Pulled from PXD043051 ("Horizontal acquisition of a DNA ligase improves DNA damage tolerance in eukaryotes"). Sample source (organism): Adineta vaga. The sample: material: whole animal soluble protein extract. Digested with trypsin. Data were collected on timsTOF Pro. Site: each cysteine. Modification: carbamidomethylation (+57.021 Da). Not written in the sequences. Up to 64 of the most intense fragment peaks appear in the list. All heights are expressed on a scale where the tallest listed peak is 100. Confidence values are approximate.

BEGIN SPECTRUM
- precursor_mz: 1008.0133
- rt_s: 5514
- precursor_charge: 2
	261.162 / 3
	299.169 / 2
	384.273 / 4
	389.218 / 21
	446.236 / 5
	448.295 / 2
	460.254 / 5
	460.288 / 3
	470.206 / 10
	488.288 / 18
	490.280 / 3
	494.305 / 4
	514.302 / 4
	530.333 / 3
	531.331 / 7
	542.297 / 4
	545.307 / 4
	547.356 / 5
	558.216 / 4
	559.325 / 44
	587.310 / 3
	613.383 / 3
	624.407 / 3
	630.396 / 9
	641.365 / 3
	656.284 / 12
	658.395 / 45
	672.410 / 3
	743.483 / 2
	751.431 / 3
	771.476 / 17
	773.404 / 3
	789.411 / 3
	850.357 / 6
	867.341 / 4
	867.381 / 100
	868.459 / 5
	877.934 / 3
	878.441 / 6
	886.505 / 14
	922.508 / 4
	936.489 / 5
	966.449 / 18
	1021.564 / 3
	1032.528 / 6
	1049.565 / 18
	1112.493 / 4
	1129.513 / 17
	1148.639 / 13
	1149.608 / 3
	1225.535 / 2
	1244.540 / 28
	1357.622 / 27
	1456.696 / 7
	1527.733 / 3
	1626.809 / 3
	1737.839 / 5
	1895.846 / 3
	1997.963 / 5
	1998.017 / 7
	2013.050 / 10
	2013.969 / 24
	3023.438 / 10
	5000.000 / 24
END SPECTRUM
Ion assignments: b2 at 261.162, b3 at 389.218, y3 at 470.206, b4 at 488.288, a5 at 531.331, b5-NH3 at 542.297, internal-PNWC at 558.216, b5 at 559.325, a6 at 630.396, b6-NH3 at 641.365, y4 at 656.284, b6 at 658.395, a7 at 743.483, b7 at 771.476, y6-NH3 at 850.357, y6 at 867.381, y14++ at 877.934, y14++ isotope at 878.441, b8 at 886.505, y7 at 966.449, b9 at 1049.565, y8-NH3 at 1112.493, y8 at 1129.513, b10 at 1148.639, y9 at 1244.540, y10 at 1357.622, y11 at 1456.696, y12 at 1527.733, y13 at 1626.809, y14-NH3 at 1737.839
Rank 1: LFQVAVLDYVPNWCYK
ID confidence: 99%
Modified residues: only the fixed ones
Chemical formula: C97H139N21O24S
Calculated mass: 2014.0023 Da
Precursor error: +4.9 ppm
Intensity explained: 73%
Cleavages seen: 11 of 15
Precursor neutral mass: 2014.012 Da
Order not fixed by the main ion series: L1-F2, P11-N12, C14-K16